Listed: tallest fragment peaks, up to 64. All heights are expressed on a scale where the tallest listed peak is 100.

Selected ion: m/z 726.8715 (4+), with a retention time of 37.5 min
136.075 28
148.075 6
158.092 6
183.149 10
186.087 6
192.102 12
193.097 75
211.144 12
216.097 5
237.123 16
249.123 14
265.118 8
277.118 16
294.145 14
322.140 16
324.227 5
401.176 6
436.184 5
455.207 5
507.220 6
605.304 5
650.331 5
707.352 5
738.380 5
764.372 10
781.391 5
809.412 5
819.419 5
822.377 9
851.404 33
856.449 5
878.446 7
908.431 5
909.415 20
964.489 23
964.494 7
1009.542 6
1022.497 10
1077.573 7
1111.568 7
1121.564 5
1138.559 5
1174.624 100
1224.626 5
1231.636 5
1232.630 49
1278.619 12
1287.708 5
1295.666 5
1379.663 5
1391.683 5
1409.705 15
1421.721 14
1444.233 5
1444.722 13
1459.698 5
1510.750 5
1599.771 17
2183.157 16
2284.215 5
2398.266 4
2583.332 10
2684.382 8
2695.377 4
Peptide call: (cam)-YTNANTPDRLQQASLPLLSNTNC(cam)KK
P(correct): 85%
Also possible: none
Modified residues: carbamidomethylation on the N-terminus and carbamidomethylation on C23
Formula: C122H202N38O42S
Calculated mass: 2903.4560 Da
Precursor error: +0.3 ppm
Share of listed intensity explained: 55%
Measured neutral mass: 2903.457 Da
Residues the ladder does not order: P7-Q12, A13-S14, T21-K25
Annotated peaks: 1174.624 y10, 193.097 a1, 851.404 y7, 136.075 imm(Y), 964.489 y8, 2183.157 y19, 322.140 b2, 294.145 a2, 211.144 int LP, 183.149 int LP-CO, 2583.332 y23, 764.372 y6, 2684.382 y24, 1077.573 y9, 507.220 b4, 186.087 int NA, 401.176 int TNAN, 158.092 int NA-CO, 1459.698 b12, 216.097 int TN, 324.227 int LPL, 1287.708 y11, 650.331 y5, 2284.215 y20, 436.184 b3, 2398.266 y21

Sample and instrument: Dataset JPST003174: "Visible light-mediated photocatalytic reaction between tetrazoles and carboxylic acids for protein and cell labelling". The protease used was trypsin. Fragmentation | HCD.